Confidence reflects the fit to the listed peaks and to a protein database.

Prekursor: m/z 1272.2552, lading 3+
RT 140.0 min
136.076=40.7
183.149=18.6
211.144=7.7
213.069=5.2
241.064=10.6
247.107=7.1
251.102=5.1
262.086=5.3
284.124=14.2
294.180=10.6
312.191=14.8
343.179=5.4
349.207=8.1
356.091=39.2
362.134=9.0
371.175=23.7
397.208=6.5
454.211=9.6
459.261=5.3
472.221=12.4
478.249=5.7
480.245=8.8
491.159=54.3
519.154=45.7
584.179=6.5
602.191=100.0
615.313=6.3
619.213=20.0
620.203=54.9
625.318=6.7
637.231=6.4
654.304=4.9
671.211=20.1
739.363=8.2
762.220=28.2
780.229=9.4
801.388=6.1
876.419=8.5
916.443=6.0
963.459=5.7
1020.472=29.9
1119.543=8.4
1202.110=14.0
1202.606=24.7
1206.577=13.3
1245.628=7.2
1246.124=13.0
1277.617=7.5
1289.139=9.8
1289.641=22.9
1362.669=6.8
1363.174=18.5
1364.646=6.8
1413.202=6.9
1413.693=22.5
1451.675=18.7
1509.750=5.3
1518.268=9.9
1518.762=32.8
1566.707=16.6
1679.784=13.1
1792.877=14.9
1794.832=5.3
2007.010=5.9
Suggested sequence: C[+39.9949]PDYTC[+57.0215]PITFSSPADITILLDSSASVGSHNFETTK (confidence 0.75)
Fragment ions: y3 (349.207) | y4 (478.249) | y5 (625.318) | y6 (739.363) | y7 (876.419) | y8 (963.459) | y9 (1020.472) | y10 (1119.543) | y11 (1206.577) | y12 (1277.617) | y13 (1364.646) | y14 (1451.675) | y15 (1566.707) | y16 (1679.784) | y17 (1792.877) | y19 (2007.010) | y23^2 (1202.110) | y24^2 (1245.628) | y25^2 (1289.139) | y26^2 (1362.669) | y27^2 (1413.202) | y29^2 (1518.268) | b2 (241.064) | b3 (356.091) | b4 (519.154) | b5 (620.203) | b6 (780.229) | y29-17^2 (1509.750) | b5-18 (602.191) | b6-18 (762.220) | a2 (213.069) | a4 (491.159) | PI-28 internal (183.149) | PI internal (211.144) | TC[+57.0215] internal (262.086) | PAD internal (284.124) | PIT-18 internal (294.180) | PIT internal (312.191) | C[+57.0215]PI internal (371.175) | PADI internal (397.208) | PITF internal (459.261) | TC[+57.0215]PI internal (472.221) | PDYTC[+57.0215] internal (637.231) | Y immonium (136.076) | y23^2 13C (1202.606) | y24^2 13C (1246.124) | y25^2 13C (1289.641) | y26^2 13C (1363.174) | y27^2 13C (1413.693) | y29^2 13C (1518.762)

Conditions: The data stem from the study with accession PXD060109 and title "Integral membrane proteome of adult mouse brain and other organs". Organism(s): Mus musculus. Experimental condition: genotype: wild type; material: bladder; extract: integral membrane fraction (carbonate-extracted); time: adult. Digested with trypsin.